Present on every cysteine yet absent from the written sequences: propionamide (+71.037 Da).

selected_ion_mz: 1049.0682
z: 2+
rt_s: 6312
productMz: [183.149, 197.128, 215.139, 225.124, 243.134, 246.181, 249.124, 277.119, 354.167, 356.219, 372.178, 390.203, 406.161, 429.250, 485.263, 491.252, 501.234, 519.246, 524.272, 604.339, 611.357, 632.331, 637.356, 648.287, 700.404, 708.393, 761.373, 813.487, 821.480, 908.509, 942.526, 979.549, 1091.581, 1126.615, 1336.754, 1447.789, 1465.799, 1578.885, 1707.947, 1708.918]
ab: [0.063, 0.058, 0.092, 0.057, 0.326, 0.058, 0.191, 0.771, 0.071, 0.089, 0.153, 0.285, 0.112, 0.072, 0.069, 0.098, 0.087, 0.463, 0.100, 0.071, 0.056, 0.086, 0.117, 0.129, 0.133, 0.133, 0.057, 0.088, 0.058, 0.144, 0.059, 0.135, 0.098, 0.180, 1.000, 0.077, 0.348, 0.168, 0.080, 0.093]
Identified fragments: {"246.18": "y(2)", "524.27": "y(4)", "637.36": "y(5)", "708.39": "y(6)", "821.48": "y(7)", "908.51": "y(8)", "979.55": "y(9)", "1126.62": "y(10)", "1336.75": "y(12)", "1465.80": "y(13)", "1578.89": "y(14)", "277.12": "b(2)", "390.20": "b(3)", "519.25": "b(4)", "632.33": "b(5)", "761.37": "b(6)", "1447.79": "y(13)-H2O", "501.23": "b(4)-H2O", "249.12": "a(2)", "491.25": "a(4)", "604.34": "a(5)", "215.14": "int(EI-CO)", "225.12": "int(EI-H2O)", "243.13": "int(EI)", "354.17": "int(EIE-H2O)", "356.22": "int(IEI)", "372.18": "int(EIE)", "429.25": "int(PIFA)", "485.26": "int(EIEI)"}
Assignment: FEIEIEPIFASLALYDVK
ID confidence: very likely, 90%
Runners-up: FEIEIEPLFASIALYDVK [long shot, 10%]
Mass alone cannot separate the I and L versions.
Modifications: none | Chemical formula: C101H153N19O29 | Monoisotopic mass: 2096.1082 Da | Cleavages seen: 13 of 17 | Measured neutral mass: 2096.122 Da

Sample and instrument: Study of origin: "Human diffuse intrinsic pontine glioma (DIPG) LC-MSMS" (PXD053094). Species sampled: Homo sapiens. Sample details: material: anti-Flag immunoprecipitate from whole-cell lysate; extract: Flag affinity pull-down, SDS-PAGE gel bands. enzyme=trypsin. Mass spectrometer Q Exactive HF, fragmentation HCD.